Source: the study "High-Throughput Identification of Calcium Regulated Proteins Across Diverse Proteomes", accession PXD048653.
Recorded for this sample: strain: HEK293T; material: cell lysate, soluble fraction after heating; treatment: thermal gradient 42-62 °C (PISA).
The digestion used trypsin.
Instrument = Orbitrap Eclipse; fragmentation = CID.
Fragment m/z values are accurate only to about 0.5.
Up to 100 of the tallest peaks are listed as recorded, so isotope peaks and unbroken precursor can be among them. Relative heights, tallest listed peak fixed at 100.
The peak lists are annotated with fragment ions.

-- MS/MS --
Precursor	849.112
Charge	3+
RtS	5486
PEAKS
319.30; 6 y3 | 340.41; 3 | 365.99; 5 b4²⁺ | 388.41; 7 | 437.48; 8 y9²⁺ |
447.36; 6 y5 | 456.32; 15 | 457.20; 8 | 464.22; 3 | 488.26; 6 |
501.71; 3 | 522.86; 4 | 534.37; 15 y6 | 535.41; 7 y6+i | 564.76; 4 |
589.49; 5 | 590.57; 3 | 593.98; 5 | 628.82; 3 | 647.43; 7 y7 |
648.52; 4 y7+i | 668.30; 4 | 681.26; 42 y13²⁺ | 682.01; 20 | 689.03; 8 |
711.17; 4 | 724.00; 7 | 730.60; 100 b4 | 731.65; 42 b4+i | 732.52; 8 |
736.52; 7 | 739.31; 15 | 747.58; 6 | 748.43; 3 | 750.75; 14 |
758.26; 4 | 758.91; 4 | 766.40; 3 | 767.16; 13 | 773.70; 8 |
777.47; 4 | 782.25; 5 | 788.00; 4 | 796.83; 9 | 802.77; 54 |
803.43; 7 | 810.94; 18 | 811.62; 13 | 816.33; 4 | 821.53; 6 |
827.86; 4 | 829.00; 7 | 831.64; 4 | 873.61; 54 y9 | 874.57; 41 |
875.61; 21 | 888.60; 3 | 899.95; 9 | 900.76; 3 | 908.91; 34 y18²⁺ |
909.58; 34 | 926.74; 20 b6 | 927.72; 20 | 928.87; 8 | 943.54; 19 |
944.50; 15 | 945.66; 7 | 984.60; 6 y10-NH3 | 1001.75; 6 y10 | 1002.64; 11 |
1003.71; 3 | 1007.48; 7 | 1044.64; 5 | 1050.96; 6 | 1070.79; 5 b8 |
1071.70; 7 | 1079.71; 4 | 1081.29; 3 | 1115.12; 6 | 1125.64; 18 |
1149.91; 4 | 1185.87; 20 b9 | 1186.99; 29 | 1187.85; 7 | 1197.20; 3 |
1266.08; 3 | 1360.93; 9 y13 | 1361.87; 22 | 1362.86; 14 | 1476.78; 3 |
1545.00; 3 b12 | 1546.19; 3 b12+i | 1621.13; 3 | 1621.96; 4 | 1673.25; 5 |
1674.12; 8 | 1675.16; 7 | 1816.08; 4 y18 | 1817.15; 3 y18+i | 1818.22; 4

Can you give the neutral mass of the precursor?
It comes to 2544.314 Da, via (m/z − 1.00728) × 3.

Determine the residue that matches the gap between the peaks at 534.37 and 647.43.
The observed gap, 113.06, agrees with the residue mass of leucine or isoleucine (L/I), 113.08.

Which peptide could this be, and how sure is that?
(ac)-VGVK(tmtpro)PVGSDPDFQPELSGAGSR
Chance of being right: 0.99
Alternatives: n/a

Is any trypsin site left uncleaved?
The peptide contains none.

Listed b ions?
b4, b6, b8, b9 and b12.